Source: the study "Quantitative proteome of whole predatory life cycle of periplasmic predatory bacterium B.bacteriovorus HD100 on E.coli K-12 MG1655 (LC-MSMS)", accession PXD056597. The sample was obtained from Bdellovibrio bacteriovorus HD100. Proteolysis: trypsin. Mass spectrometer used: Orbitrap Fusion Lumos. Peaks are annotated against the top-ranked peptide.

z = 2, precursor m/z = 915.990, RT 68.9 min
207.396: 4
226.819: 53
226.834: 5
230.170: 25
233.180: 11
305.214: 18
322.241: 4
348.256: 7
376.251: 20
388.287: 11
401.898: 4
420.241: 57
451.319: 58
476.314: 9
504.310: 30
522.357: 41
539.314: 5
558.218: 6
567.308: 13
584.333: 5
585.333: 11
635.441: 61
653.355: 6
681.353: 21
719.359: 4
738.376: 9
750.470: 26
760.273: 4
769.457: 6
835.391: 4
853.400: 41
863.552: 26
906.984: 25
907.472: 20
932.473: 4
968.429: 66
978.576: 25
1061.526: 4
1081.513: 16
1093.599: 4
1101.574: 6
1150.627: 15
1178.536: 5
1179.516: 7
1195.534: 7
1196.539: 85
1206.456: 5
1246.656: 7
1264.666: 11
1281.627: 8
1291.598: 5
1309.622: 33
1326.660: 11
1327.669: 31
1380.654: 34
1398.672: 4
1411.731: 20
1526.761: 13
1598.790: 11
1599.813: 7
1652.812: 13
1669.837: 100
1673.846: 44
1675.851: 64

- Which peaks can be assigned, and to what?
  intact tag = 305.21; b1 = 420.24; y1 = 451.32; y2 = 522.36; a2 = 539.31; b2 = 567.31; y3 = 635.44; a3 = 653.36; b3 = 681.35; b4 = 738.38; y4 = 750.47; b5-H2O = 835.39; b5 = 853.40; y5 = 863.55; precursor-H2O^2+ = 906.98; precursor-NH3^2+ = 907.47; b6 = 968.43; y6 = 978.58; b7 = 1081.51; y7 = 1093.60; y8 = 1150.63; b8-H2O = 1178.54; b8-NH3 = 1179.52; b8 = 1196.54; y9-H2O = 1246.66; y9 = 1264.67; a9 = 1281.63; b9 = 1309.62; b10 = 1380.65; y10 = 1411.73

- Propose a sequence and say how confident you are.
  - [TMTpro]-DFNGDDLDLAK[TMTpro]: very high, 99%

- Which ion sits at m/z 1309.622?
  Identity of m/z 1309.622: b9 - the first 9 residues (DFNGDDLDL), charge 1+.

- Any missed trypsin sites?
  The peptide contains none.

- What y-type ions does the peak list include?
  y1, y2, y3, y4, y5, y6, y7, y8, y9 and y10.

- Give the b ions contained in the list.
  b1, b2, b3, b4, b5, b6, b7, b8, b9 and b10.